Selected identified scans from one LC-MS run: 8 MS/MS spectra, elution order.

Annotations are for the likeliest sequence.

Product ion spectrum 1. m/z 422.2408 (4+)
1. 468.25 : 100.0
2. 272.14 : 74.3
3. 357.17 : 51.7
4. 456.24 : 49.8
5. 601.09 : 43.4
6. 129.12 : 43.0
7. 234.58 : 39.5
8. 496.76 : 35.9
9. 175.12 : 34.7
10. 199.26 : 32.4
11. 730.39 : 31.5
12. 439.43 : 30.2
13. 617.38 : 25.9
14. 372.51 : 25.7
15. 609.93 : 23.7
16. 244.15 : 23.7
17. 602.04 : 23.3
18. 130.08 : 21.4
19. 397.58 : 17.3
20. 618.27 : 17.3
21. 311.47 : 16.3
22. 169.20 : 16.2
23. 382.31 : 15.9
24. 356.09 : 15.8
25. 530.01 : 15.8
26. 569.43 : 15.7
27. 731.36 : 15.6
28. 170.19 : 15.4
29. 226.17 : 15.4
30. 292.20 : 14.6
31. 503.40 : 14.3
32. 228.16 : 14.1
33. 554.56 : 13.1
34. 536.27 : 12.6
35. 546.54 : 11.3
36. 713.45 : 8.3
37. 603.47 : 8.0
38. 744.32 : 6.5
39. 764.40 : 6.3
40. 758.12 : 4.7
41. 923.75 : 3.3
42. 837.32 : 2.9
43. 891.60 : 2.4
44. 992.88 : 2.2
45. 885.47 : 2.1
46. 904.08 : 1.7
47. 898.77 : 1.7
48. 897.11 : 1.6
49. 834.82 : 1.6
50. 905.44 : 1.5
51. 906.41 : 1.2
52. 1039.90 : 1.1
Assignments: 175.12 = y1+, 272.14 = y2+, 468.25 = y4+, 234.58 = y4++, 730.39 = y13++, 228.16 = b2+, 357.17 = b3+, 456.24 = b4+, 569.43 = b5+, 382.31 = b7++, 891.60 = b8+, 496.76 = b9++, 609.93 = b11++, 439.43 = b12+++, 536.27 = b10-H2O++, 129.12 = a1+
First choice: RAEVLGHKTPEPVPR (99%)

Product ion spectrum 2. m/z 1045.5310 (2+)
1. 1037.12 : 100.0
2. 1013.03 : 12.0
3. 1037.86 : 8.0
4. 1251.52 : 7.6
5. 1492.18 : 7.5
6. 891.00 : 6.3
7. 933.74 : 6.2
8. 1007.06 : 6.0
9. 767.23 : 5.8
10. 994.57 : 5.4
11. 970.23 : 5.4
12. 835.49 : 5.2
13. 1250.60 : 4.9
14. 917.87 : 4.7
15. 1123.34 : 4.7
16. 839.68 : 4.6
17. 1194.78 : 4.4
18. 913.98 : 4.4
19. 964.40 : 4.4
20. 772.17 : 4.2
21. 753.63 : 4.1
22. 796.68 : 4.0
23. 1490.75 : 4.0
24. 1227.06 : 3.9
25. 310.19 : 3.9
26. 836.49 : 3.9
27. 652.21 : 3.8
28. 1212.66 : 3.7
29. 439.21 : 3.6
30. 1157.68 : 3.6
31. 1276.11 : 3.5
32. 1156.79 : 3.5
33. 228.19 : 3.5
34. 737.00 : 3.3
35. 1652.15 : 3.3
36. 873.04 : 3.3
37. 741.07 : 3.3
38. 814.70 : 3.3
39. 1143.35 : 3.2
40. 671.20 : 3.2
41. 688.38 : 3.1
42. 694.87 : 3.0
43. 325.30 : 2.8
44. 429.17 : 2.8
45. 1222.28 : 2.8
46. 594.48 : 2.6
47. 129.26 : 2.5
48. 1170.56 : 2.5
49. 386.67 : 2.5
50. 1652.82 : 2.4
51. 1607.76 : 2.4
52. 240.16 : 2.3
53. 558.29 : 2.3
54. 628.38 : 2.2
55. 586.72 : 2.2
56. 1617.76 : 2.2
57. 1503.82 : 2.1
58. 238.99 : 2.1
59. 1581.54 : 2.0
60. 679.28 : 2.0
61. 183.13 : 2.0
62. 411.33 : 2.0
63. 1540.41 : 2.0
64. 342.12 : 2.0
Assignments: 310.19 = y2+, 439.21 = y3+, 1607.76 = y12+, 679.28 = y5-NH3+, 964.40 = y7-NH3+, 238.99 = b2-H2O+, 240.16 = b2-NH3+, 594.48 = b5-NH3+, 342.12 = a3+
First choice: QQLLQEQQLREQEEYK (90%)

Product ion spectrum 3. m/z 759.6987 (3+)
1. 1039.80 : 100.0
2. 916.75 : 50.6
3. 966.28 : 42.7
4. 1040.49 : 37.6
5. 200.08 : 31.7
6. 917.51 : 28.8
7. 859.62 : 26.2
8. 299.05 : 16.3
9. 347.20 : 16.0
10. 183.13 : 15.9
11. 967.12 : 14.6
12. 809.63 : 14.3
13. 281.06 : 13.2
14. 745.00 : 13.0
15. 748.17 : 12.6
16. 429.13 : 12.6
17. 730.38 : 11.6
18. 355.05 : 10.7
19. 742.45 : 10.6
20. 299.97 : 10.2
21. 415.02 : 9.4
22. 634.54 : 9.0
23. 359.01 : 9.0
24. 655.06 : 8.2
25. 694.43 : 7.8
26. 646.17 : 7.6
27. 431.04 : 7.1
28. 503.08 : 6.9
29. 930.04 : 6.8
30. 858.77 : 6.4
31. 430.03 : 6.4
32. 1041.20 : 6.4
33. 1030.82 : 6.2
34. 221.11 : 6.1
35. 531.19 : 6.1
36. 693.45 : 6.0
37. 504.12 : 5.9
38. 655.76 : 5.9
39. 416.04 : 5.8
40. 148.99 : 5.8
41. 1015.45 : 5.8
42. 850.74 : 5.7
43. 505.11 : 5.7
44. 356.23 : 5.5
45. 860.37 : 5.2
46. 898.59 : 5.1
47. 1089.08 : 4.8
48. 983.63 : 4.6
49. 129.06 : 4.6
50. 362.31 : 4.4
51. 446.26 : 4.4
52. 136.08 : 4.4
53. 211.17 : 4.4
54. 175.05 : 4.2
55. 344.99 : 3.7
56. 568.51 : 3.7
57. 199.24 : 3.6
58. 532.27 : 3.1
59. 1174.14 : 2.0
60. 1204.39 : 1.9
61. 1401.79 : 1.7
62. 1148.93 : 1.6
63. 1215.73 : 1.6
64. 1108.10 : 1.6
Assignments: 175.05 = y1+, 531.19 = y4+, 646.17 = y5+, 359.01 = y9+++, 745.00 = y12++, 809.63 = y13++, 858.77 = y14++, 916.75 = y15++, 966.28 = y16++, 1039.80 = y17++, 693.45 = y17+++, 200.08 = b2+, 347.20 = b3+, 446.26 = b4+, 281.06 = b5++, 183.13 = b2-NH3+, 429.13 = b4-NH3+, 730.38 = y18-H2O+++ or y18-NH3+++
First choice: AQFVDVEEREPEAMDVKER (99%)

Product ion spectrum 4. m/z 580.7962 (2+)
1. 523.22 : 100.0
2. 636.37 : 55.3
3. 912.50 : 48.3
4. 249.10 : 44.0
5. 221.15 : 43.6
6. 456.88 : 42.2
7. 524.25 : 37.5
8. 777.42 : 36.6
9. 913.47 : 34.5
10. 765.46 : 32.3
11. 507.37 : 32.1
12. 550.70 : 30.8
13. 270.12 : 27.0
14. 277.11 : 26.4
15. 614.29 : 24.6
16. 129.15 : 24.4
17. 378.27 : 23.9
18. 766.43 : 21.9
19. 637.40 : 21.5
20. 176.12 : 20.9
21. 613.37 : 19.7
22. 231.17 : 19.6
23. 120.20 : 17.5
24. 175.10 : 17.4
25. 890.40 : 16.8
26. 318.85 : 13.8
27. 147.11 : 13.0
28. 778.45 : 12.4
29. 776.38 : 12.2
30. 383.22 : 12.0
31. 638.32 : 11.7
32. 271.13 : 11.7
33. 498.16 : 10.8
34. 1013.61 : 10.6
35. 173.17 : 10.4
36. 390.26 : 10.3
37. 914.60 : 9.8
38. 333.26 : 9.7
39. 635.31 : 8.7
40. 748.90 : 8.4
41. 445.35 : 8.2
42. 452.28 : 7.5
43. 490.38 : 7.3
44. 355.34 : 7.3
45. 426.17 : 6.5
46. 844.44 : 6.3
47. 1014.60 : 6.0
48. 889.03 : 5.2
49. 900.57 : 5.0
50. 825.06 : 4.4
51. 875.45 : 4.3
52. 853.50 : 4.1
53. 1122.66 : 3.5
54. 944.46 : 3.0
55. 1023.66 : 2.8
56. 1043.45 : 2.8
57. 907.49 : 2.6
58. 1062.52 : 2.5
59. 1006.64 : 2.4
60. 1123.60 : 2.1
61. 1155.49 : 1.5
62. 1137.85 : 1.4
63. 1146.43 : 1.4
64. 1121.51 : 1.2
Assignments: 175.10 = y1+, 426.17 = y3+, 523.22 = y4+, 636.37 = y5+, 318.85 = y5++, 765.46 = y6+, 383.22 = y6++, 912.50 = y7+, 456.88 = y7++, 1013.61 = y8+, 507.37 = y8++, 249.10 = b2+, 638.32 = b5+, 231.17 = b2-H2O+, 378.27 = b3-H2O+, 221.15 = a2+, 524.25 = y4+ 13C, 637.40 = y5+ 13C, 913.47 = y7+ 13C, 1014.60 = y8+ 13C
First choice: FTFELPNHR (99%)

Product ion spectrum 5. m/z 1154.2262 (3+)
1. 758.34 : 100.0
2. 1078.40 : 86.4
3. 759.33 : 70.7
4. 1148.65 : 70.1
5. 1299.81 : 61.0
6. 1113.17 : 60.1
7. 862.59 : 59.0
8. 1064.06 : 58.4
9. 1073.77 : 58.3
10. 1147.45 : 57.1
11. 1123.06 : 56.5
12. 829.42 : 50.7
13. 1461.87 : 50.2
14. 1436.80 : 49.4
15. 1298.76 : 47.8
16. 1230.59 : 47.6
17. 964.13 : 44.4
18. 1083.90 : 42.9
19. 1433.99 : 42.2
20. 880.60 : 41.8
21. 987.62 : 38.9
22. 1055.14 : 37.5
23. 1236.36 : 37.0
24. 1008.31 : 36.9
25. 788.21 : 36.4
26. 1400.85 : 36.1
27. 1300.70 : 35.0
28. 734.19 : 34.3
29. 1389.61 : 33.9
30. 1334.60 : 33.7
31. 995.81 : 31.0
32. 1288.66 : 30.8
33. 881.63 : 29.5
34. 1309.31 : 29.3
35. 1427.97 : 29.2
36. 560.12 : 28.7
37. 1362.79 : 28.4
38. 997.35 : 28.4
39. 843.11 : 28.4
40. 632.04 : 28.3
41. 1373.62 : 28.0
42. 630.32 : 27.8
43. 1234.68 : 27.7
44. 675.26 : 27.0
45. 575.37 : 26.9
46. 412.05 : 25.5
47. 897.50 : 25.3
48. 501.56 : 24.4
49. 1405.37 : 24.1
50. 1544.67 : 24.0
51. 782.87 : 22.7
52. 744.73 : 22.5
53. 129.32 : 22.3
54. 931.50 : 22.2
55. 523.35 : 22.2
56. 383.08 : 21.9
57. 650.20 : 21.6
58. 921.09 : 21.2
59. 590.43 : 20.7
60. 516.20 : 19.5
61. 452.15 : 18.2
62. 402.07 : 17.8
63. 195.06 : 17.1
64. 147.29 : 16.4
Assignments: 590.43 = y6+, 758.34 = y8+, 829.42 = y9+, 987.62 = y11+, 1298.76 = y14+, 650.20 = y14++, 1078.40 = y23++, 195.06 = b4++, 630.32 = b6+, 1147.45 = b11+, 1234.68 = b12+, 1362.79 = b14+, 1461.87 = b15+, 995.81 = b20++, 1400.85 = b29++, 516.20 = y5-NH3+
First choice: RGSSLEEMTGVSAGVEGSQQATPTLSAAPAGEAGTR (90%)

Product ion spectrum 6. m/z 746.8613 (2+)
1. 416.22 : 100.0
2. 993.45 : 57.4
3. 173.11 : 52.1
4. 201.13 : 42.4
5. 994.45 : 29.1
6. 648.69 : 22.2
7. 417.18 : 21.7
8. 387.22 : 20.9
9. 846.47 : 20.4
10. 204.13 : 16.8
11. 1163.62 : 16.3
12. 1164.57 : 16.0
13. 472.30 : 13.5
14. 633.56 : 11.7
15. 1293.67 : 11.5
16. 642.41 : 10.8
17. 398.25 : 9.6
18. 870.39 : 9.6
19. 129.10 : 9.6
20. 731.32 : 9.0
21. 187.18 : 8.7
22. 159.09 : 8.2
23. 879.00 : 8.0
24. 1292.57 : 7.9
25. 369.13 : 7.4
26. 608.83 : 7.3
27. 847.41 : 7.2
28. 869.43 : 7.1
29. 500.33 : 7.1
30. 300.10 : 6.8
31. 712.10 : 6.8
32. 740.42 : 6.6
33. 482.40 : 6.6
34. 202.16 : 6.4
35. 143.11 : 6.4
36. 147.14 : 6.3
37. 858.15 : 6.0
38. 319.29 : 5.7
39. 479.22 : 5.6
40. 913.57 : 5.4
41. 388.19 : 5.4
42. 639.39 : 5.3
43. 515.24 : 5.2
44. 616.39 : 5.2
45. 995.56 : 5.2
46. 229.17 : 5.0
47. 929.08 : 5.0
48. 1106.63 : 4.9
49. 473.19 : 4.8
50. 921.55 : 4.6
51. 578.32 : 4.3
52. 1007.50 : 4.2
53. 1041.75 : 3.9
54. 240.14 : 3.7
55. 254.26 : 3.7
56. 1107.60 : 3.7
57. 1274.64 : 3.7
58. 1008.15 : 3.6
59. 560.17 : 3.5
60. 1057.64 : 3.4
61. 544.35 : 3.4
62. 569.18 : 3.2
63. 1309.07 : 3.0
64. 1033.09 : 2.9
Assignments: 147.14 = y1+, 204.13 = y2+, 319.29 = y3+, 416.22 = y4+, 515.24 = y5+, 616.39 = y6+, 731.32 = y7+, 846.47 = y8+, 993.45 = y9+, 1106.63 = y10+, 1163.62 = y11+, 1292.57 = y12+, 201.13 = b2+, 387.22 = b4+, 500.33 = b5+, 129.10 = y1-H2O+, 187.18 = y2-NH3+, 398.25 = y4-H2O+, 1274.64 = y12-H2O+, 369.13 = b4-H2O+, 482.40 = b5-H2O+, 173.11 = a2+, 472.30 = a5+, 388.19 = b4+ 13C, 417.18 = y4+ 13C, 847.41 = y8+ 13C, 994.45 = y9+ 13C, 1107.60 = y10+ 13C
First choice: SLEGIFDDTVPDGK (99%)

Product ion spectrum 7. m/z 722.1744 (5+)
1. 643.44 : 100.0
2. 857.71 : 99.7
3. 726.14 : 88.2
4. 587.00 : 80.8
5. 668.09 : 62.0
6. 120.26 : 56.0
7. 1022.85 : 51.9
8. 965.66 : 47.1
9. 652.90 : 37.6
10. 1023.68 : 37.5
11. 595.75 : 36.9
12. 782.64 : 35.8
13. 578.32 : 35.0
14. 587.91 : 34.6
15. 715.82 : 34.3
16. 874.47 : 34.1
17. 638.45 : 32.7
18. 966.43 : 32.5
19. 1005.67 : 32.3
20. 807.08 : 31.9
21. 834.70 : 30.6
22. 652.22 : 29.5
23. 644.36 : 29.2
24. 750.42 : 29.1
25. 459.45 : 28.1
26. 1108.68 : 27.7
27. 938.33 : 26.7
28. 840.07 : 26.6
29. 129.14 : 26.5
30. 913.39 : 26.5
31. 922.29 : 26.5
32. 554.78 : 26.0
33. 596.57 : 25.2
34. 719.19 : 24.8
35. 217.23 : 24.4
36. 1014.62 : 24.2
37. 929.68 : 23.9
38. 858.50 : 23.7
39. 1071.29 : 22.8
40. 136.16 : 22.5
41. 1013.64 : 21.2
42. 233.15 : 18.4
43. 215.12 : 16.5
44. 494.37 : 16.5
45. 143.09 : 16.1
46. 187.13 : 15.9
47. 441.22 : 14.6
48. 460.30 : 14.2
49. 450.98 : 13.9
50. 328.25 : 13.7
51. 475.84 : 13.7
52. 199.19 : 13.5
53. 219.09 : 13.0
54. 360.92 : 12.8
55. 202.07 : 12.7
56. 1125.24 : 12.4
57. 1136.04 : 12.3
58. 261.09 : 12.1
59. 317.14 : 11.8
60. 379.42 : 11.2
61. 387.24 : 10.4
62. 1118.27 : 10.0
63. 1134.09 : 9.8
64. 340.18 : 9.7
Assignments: 317.14 = y3+, 1108.68 = y9+, 554.78 = y9++, 750.42 = y12++, 857.71 = y14++, 922.29 = y15++, 965.66 = y16++, 1022.85 = y17++, 459.45 = b8++, 595.75 = b11++, 726.14 = b13++, 782.64 = b14++, 129.14 = y1-H2O+, 120.26 = immonium F
First choice: KPPINHDDVSSIFLNSETIMFLHEIFHQGLK (90%)

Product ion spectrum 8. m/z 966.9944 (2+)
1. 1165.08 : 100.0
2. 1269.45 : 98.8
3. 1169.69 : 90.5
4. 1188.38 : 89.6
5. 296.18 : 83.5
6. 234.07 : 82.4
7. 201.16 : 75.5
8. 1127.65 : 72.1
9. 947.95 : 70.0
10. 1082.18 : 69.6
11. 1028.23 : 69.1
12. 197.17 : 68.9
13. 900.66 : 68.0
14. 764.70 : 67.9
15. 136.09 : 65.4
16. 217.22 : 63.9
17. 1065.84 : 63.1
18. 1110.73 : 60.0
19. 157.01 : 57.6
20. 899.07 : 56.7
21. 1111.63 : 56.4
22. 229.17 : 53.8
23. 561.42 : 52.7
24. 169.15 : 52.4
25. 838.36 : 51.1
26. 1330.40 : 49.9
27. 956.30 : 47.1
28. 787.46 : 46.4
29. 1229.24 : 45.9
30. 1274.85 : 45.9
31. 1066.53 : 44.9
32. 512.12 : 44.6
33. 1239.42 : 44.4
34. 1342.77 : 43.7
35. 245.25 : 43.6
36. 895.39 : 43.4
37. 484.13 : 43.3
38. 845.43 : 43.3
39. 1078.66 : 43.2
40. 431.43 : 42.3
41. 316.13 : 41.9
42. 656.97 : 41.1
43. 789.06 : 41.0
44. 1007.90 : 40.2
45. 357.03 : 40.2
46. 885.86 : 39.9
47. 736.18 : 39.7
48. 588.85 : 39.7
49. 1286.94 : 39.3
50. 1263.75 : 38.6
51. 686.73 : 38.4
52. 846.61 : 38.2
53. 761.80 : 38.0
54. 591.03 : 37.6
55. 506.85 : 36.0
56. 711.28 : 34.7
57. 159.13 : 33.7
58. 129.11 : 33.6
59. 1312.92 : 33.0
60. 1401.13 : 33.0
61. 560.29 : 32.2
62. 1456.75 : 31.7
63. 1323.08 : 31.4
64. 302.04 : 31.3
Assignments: 234.07 = y2+, 900.66 = y7+, 1127.65 = y9+, 1274.85 = y10+, 787.46 = y13++, 245.25 = b2+, 560.29 = b5+, 129.11 = y1-H2O+, 217.22 = a2+, 136.09 = immonium Y
First choice: MLDEAVFQVFKDYISK (90%)

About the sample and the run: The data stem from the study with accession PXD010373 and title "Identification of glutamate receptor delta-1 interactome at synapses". The sample was sourced from Mus musculus. Sample details: strain: Swiss; material: brain synaptic membrane fraction; time: postnatal day 15; extract: immunoprecipitation, on-bead tryptic digest. Digestion was done with trypsin. These are HCD spectra acquired on Orbitrap Fusion Lumos. Fragment masses are of low resolution, good to about 0.5 m/z.